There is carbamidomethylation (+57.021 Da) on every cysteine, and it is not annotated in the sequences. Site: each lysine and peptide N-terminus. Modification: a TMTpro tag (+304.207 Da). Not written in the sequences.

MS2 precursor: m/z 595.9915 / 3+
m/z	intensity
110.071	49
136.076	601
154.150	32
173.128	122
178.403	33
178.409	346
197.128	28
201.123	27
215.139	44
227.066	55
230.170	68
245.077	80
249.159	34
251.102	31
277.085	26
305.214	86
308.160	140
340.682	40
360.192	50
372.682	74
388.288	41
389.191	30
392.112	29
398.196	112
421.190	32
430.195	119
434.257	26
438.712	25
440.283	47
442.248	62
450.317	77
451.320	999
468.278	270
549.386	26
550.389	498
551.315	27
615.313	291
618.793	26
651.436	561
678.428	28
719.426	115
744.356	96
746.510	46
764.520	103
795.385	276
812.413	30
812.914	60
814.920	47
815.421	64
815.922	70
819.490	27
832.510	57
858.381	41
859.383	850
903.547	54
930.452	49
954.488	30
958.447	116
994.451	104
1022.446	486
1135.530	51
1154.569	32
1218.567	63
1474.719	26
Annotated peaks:
  451.320 y1 +K
  550.389 y2 +V
  651.436 y3 +T
  764.520 y4 +L
  468.278 b1 +Y
  615.313 b2 +M(+15.99)
  744.356 b3 +E
  859.383 b4 +D
  1022.446 b5 +Y
  1135.530 b6 +L
  746.510 y4-H2O
  551.315 b2-CH4SO
  795.385 b4-CH4SO
  958.447 b5-CH4SO
  1218.567 b7-H2O
  440.283 a1
  994.451 a5
  173.128 int TV-CO
  197.128 int LT-H2O
  201.123 int TV
  215.139 int LT
  227.066 int ED-H2O
  245.077 int ED
  277.085 int M(+15.99)E
  392.112 int M(+15.99)ED
  136.076 imm(Y)
  305.214 whole tag
Proposed peptide: YM(+15.99)EDYLTVK [firm, 99%]
Molecular formula: C69[13C]14H130N12[15N]4O24S | Monoisotopic mass: 1784.9516 Da | Intensity explained: 73% | Backbone bonds with an ion: 8 of 8 | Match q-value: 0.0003 | Neutral mass: 1784.953 Da | Order not shown by the fragments: none

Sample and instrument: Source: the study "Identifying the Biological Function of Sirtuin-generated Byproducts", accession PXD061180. Organism of origin: Homo sapiens. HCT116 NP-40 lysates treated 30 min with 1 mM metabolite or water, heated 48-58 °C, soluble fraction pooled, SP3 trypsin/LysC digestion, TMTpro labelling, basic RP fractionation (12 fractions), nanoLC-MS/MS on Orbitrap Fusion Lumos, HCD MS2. Recorded for this sample: strain: HCT116; material: cell lysate; extract: soluble fraction after 48-58 °C heat gradient; multiplexed treatments: water control, O-acetyl-ADP-ribose, ADP-ribose, nicotinamide, NAD, AMP (1 mM each). Digestion of the proteins employed trypsin. Measured on Orbitrap Fusion Lumos (HCD).